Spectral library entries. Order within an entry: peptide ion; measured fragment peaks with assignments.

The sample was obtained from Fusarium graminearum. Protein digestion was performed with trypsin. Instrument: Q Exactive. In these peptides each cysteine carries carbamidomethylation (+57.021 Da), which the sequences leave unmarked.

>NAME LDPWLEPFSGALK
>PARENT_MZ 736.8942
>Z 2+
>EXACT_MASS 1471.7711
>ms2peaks
120.081 <7> [imm F]
125.071 <28>
129.103 <7> [y(1)-18]
130.087 <5> [y(1)-17]
147.113 <12> [y(1)]
159.092 <25> [imm W]
183.113 <5>
185.094 <6>
201.124 <8> [a(2)]
214.119 <5>
229.119 <7> [b(2)]
256.145 <70> [int PW-28]
260.197 <9> [y(2)]
272.177 <8> [int WL-28]
284.140 <99> [int PW]
300.171 <7> [int WL]
326.172 <6> [b(3)]
331.234 <6> [y(3)]
370.176 <6>
388.257 <7> [y(4)]
397.224 <26> [int PWL]
399.164 <11> [int DPW]
460.223 <10> [int PFSGA]
475.289 <16> [y(5)]
484.257 <5> [a(4)]
500.214 <6>
512.251 <6> [b(4)]
526.266 <14> [int PWLE]
545.304 <6>
573.305 <9> [int PFSGAL]
622.358 <7> [y(6)]
622.843 <19> [y(11)^2+]
625.335 <7> [b(5)]
719.282 <5>
719.409 <100> [y(7)]
830.446 <22> [y(8)-18]
848.453 <47> [y(8)]
961.539 <79> [y(9)]
1147.619 <25> [y(10)]
1244.665 <6> [y(11)]
Estimated probability: 0.99

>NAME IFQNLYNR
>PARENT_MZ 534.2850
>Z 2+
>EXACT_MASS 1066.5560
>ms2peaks
84.045 <19> [imm Q-17]
84.082 <7>
86.097 <89> [imm L/I]
101.072 <15> [imm Q]
104.054 <23>
110.072 <60>
120.081 <54> [imm F]
129.103 <13>
136.076 <49> [imm Y]
143.118 <16>
147.114 <6>
158.093 <6> [y(1)-17]
159.077 <9>
171.077 <6>
175.119 <33> [y(1)]
187.072 <9>
223.156 <9>
233.166 <39> [a(2)]
261.159 <15> [b(2)]
269.108 <9>
276.136 <8> [int FQ]
289.162 <8> [y(2)]
366.178 <10>
375.717 <31>
385.256 <100>
395.206 <9>
427.174 <9>
452.225 <18> [y(3)]
455.173 <18>
500.282 <17>
560.317 <6>
565.315 <14> [y(4)]
613.369 <24>
679.354 <39> [y(5)]
683.285 <11>
750.430 <16>
789.404 <6>
790.392 <20> [y(6)-17]
807.411 <48> [y(6)]
954.480 <18> [y(7)]
Estimated probability: 0.99

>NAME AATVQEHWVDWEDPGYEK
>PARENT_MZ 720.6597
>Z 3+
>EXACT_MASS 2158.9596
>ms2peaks
159.092 <20> [imm W]
159.113 <5>
173.129 <12>
226.120 <10> [b(3)-18]
244.130 <7> [b(3)]
275.172 <9>
395.165 <6>
439.222 <7> [y(3)]
447.187 <10> [int PGYE]
496.243 <6> [y(4)]
504.279 <8>
575.287 <5> [y(5)-18]
591.312 <32>
593.295 <100> [y(5)]
594.290 <34>
595.285 <11>
704.396 <8>
708.322 <9> [y(6)]
760.346 <6>
778.349 <10>
781.354 <6>
818.439 <10>
837.367 <6> [y(7)]
891.435 <19>
893.449 <6>
900.886 <6> [y(14)-17^2+]
916.444 <8>
933.466 <21>
995.464 <6>
1022.483 <15>
1023.463 <16>
1024.453 <8>
1091.505 <17>
1109.516 <10>
1119.568 <6>
1137.524 <6>
1138.478 <14> [y(9)]
1237.541 <8> [y(10)]
1324.582 <5>
1426.628 <5>
Estimated probability: 0.99